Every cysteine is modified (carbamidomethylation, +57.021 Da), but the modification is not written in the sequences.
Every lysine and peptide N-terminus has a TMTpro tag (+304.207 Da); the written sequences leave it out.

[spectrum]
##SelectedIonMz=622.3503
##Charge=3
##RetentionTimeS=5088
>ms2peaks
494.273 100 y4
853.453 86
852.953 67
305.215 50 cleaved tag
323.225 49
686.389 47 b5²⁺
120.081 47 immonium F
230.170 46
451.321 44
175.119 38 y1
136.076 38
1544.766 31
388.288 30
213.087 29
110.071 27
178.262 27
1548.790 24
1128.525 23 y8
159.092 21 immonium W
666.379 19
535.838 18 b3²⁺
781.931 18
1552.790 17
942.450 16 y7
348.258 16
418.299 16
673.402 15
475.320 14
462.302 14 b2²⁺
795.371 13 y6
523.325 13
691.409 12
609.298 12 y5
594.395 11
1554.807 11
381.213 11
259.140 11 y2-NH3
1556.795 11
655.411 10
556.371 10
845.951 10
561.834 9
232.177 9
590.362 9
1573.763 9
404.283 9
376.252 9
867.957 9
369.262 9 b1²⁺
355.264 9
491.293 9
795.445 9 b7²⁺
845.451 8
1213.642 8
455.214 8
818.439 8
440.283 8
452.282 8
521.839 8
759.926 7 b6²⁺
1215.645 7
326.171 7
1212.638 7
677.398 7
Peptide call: KWFWDFATR (very strong)
Theoretical neutral mass: 1864.0281 Da
Share of listed intensity explained: 33%
Cleavages seen: 8 of 8
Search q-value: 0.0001
Measured neutral mass: 1864.029 Da

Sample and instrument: Sample species: Mus musculus. Proteolysis: trypsin. Instrument = Orbitrap Fusion Lumos; fragmentation = HCD.